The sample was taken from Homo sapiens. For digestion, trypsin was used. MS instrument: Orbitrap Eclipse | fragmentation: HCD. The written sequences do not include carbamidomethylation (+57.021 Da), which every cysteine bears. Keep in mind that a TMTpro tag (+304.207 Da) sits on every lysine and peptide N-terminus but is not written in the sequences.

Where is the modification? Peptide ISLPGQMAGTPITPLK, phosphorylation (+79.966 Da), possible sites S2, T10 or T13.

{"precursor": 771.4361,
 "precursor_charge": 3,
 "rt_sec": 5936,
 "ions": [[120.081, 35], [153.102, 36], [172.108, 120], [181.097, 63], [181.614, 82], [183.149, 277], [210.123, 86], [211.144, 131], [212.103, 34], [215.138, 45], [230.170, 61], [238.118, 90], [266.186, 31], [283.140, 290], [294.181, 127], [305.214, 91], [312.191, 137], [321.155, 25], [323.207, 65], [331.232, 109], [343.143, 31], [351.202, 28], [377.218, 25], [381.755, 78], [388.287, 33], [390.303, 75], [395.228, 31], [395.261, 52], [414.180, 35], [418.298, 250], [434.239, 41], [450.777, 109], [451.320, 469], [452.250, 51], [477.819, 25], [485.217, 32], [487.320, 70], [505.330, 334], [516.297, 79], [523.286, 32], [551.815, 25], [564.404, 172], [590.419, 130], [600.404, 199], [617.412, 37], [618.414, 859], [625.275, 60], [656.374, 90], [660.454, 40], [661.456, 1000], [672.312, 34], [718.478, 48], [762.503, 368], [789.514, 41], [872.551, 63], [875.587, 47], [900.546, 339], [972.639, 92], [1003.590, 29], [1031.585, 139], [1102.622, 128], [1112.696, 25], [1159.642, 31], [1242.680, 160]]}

The modification is assigned to T10: ISLPGQMAGT[Phospho]PITPLK. Putting the modification on T10 matches y4(2+) at 381.755, y4 at 762.503 and y6 at 972.639; putting it on T13 does not. Looking at b2 at 505.330, b3 at 618.414 and b6 at 900.546, the match is with T10, not with S2.

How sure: very high, 99%
Identified fragments: LP-28 internal (183.15), LP internal (211.14), IT internal (215.14), PGQ internal (283.14), PIT-18 internal (294.18), whole tag (305.21), PIT internal (312.19), y3(2+) (331.23), y4(2+) (381.76), a1 (390.30), PGQM internal (414.18), b1 (418.30), y1 (451.32), y6-18(2+) (477.82), PGQMA internal (485.22), b2-18 (487.32), b2 (505.33), y2 (564.40), a3 (590.42), b3-18 (600.40), b3 (618.41), y3 (661.46), y4 (762.50), a6 (872.55), y5 (875.59), b6 (900.55), y6 (972.64), a7 (1003.59), b7 (1031.59), b8 (1102.62), y8-98 (1112.70), b9 (1159.64), b10-98 (1242.68)